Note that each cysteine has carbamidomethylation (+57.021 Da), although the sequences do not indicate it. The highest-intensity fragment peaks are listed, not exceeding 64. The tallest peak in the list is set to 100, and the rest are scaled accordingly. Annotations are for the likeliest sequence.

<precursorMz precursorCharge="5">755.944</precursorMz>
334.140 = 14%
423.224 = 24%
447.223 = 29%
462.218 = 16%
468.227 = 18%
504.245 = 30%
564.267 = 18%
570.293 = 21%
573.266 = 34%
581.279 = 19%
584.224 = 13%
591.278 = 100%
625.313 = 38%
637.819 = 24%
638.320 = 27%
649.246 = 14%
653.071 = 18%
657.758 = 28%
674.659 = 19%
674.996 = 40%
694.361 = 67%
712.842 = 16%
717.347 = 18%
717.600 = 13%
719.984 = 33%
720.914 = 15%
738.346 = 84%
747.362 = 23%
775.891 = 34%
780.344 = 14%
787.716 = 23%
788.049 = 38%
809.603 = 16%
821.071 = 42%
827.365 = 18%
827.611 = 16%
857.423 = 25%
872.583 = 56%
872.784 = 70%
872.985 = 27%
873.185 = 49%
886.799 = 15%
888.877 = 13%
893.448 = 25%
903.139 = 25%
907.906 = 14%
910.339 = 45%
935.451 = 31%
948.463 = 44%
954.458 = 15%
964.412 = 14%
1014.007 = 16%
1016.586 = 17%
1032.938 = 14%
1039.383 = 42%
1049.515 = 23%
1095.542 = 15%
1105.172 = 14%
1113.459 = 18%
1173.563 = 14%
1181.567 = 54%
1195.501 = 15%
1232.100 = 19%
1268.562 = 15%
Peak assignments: 462.218 = y4 | 910.339 = y7 +CCQ | 1039.383 = y8 +E | 584.224 = y9++ +Q | 657.758 = y10++ +F | 935.451 = b7 | 468.227 = b7++ | 581.279 = b9++ +PE | 637.819 = b10++ +L | 694.361 = b11++ +L | 775.891 = b12++ +Y | 857.423 = b13++ +Y | 1014.007 = b16++ +ANK | 1095.542 = b17++ +Y | 1181.567 = b19++ +N[+0.9840]G | 788.049 = b19+++ | 821.071 = b20+++ +V | 1105.172 = b26+++ | 649.246 = y10-NH3++ | 504.245 = VFQE internal | 638.320 = b10++ 13C
Ranked matches: {"RHPYFYAPELLYYANKYN[+0.9840]GVFQECCQAEDK selected as M+1": 0.90}
Modified residues: deamidation on N18
Molecular formula: C172H240N42O51S2
Matched intensity: 35%
Backbone bonds with an ion: 14 of 29
Protein: Albumin (ALB, P02769)
Residues: 168-197
Order not shown by the fragments: R1-A7, P8-E9, A14-K16, N18-G19, C24-Q26, A27-K30

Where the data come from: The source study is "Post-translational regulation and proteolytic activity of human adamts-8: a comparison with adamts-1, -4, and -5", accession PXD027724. organism=Homo sapiens. Digestion was done with trypsin. Fragmentation was carried out by CID, with Orbitrap Fusion Lumos as the instrument.